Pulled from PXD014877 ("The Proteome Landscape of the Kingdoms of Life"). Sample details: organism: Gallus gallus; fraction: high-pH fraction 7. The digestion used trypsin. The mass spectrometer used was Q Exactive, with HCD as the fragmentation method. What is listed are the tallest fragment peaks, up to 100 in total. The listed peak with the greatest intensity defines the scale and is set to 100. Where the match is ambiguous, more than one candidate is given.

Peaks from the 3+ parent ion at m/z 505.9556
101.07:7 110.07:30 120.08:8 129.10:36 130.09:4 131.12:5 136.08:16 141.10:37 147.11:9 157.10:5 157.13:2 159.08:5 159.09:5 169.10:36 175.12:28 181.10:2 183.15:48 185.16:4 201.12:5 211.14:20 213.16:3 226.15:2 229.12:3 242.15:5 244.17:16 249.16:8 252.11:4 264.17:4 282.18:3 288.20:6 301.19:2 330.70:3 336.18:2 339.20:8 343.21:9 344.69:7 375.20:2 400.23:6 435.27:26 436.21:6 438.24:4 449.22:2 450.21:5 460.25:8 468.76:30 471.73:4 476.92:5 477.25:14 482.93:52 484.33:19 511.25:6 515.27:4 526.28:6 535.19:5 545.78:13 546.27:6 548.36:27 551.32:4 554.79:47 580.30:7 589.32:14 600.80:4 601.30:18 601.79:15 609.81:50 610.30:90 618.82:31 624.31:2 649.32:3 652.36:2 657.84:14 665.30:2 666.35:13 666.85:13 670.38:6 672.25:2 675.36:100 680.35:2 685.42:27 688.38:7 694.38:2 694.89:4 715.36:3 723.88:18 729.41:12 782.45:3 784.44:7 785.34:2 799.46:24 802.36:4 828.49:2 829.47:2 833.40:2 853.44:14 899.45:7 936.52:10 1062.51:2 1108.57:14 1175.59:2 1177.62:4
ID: KPLPDHVSIVE[Carbamidomethyl]PK
Confidence in the match: unlikely
Annotated peaks:
  129.10 y1-H2O
  110.07 imm H
  244.17 y2
  589.32 y10++
  729.41 y6
  147.11 y1
  580.30 y10-H2O++
  688.38 b6
  344.69 b6++
  130.09 y1-NH3
  551.32 b5
  1177.62 y10
  694.38 y12++
  828.49 y7
  226.15 b2
  336.18 b6-NH3++